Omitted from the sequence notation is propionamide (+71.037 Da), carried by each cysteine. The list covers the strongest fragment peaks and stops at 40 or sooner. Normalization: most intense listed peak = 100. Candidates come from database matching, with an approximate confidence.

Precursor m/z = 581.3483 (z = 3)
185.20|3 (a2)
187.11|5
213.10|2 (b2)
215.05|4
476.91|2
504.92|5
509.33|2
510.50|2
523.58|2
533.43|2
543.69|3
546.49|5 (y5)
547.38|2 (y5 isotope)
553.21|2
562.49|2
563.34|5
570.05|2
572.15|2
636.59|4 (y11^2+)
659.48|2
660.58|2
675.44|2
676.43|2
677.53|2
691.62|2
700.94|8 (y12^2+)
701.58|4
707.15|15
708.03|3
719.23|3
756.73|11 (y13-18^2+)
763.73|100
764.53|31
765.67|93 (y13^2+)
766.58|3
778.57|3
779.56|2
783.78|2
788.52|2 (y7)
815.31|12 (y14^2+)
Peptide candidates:
1) LVEEIIKEELSALKK 0.99
Formula: C79H140N18O25
Calculated mass: 1741.0237 Da
Precursor mass error: -0.4 ppm
Bond coverage: 6 of 14
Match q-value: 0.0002
Order taken from the database: I5-E8, E9-L10, S11-K15

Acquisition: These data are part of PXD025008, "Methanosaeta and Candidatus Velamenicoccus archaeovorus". Conditions of this sample: run type: fraction series; organism: Methanosaeta and Candidatus Velamenicoccus archaeovorus (enrichment culture); material: cells; medium: methanogenic medium with limonene as carbon source; extract: 10 000 S pellet (10kS cells); fraction: gel slice 04. For digestion, trypsin was used. Instrument = LTQ Orbitrap Velos; fragmentation = CID. Fragments were measured at unit resolution, so match them within 0.5 m/z.